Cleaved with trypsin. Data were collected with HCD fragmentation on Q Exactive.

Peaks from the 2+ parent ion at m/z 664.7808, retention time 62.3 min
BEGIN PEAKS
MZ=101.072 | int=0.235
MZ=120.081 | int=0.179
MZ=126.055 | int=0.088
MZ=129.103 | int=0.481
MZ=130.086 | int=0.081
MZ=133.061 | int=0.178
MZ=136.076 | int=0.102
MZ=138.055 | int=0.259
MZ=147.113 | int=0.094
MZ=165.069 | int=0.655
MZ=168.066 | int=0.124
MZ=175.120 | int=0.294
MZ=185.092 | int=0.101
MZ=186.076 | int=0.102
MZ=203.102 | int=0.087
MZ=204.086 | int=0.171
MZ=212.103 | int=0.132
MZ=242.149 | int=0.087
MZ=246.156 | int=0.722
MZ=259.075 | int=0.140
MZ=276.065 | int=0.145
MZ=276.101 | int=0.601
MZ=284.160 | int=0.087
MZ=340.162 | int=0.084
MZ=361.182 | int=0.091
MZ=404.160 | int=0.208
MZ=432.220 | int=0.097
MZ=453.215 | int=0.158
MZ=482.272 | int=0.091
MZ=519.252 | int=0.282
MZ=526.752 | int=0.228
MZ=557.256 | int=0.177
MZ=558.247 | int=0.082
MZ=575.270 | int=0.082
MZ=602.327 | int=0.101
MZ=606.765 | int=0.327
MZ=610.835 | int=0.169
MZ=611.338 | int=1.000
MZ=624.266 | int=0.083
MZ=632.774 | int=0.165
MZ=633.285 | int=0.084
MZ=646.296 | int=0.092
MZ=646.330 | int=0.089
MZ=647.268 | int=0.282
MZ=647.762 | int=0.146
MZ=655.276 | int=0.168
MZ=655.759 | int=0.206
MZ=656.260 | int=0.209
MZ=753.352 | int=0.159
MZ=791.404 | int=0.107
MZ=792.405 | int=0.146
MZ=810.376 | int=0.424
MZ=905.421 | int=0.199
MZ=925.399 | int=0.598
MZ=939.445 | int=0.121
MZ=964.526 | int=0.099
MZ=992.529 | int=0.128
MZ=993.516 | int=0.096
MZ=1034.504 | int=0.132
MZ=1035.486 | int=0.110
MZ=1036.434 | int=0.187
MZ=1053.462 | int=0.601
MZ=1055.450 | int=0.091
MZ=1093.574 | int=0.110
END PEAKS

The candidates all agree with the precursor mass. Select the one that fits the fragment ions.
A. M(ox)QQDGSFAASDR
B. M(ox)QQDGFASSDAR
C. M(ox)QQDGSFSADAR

Choice C, M(ox)QQDGSFSADAR. Looking at matched b and y ions, we get 8 for A, 9 for B and 11 for C.

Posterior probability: 99%
Fragment ions:
ion	m/z
Q immonium	101.072
F immonium	120.081
y1+	175.120
b2-CH4SO+	212.103
y2+	246.156
b2-NH3+	259.075
b2+	276.101
b3-CH4SO+	340.162
y3+	361.182
b3+	404.160
y4+	432.220
y5+	519.252
y7+	753.352
y8+	810.376
y9+	925.399
y10-NH3+	1036.434
y10+	1053.462